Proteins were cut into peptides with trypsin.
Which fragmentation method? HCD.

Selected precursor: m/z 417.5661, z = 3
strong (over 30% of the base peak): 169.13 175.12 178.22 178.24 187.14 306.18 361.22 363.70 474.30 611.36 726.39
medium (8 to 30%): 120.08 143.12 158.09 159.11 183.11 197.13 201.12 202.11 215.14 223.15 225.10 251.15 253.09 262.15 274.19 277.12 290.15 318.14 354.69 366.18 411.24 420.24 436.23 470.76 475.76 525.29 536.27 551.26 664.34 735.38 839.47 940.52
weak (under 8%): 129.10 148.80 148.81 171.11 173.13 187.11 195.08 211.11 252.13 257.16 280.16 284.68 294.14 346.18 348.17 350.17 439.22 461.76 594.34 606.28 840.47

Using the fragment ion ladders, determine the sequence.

Given a precursor m/z of 417.5661 and a charge of 3+, the neutral mass equals 1249.676 Da.

y series (read from the C-terminus; start 19.018, water plus a proton):
y1 175.12: +156.10 = R
y2 274.19: +99.07 = V
y3 361.22: +87.03 = S
y4 474.30: +113.08 = L/I
y5 611.36: +137.06 = H
y6 726.39: +115.03 = D
y7 839.47: +113.08 = L/I
y8 940.52: +101.05 = T
Mass difference, last y ion to MH+: 310.16 = an open gap

Combined: [310.16]TLDHLSVR. These steps give only the mass of each gap. L is written for L/I.

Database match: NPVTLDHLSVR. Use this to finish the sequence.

310.16 Da is NPV, whose residues add up to 310.164.
Peptide mass: 1249.678 Da (calculated).

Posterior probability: 0.99
Assigned peaks: 158.09 y1-NH3; 159.11 internal SV-CO; 169.13 internal PV-CO; 173.13 internal VT-CO; 175.12 y1; 183.11 internal VT-H2O; 187.11 internal SV; 187.14 internal TL-CO; 195.08 b2-NH3; 197.13 internal PV; 201.12 internal VT; 215.14 internal TL; 223.15 internal HL-CO; 225.10 internal DH-CO; 251.15 internal HL; 253.09 internal DH; 257.16 y2-NH3; 274.19 y2; 294.14 b3-NH3; 306.18 y5++; 354.69 y6-H2O++; 361.22 y3; 363.70 y6++; 366.18 internal LDH; 411.24 y7-H2O++; 420.24 y7++; 461.76 y8-H2O++; 470.76 y8++; 474.30 y4; 594.34 y5-NH3; 611.36 y5; 726.39 y6; 839.47 y7; 940.52 y8